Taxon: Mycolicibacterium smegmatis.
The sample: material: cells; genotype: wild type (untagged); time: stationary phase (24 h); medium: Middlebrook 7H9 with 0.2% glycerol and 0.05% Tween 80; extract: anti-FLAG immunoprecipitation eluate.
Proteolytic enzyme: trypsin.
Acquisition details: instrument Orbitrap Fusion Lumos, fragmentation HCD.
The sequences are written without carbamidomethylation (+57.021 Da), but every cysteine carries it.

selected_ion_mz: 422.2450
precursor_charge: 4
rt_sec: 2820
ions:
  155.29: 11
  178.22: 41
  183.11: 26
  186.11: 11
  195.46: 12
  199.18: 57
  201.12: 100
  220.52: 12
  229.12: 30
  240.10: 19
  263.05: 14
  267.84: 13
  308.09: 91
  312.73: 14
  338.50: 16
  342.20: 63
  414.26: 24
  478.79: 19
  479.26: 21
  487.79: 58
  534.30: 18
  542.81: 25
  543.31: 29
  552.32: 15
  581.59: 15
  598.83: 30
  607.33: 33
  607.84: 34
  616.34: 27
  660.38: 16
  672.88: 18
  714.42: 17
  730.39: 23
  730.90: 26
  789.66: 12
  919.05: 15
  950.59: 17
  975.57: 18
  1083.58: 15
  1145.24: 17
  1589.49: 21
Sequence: LLDLEQFLDRKPAK, 0.90
Modifications: none; Molecular formula: C77H128N20O22; Theoretical neutral mass: 1684.9512 Da; Intensity explained: 53%; Bond coverage: 6 of 13; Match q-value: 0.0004; Protein match: Trehalose import ATP-binding protein SugC (MSMEI_5420, I7GEG9); Location: 122-135; Precursor neutral mass: 1684.951 Da
What each peak is: y6 (714.42); y7²⁺ (414.26); y8²⁺ (487.79); y10²⁺ (616.34); y11²⁺ (672.88); y12²⁺ (730.39); b3 (342.20); y2-NH3 (201.12); y8-H2O²⁺ (478.79); y9-H2O²⁺ (542.81); y9-NH3²⁺ (543.31); y10-H2O²⁺ (607.33); a2 (199.18); internal LD (229.12); y10-H2O²⁺+i (607.84); y12²⁺+i (730.90)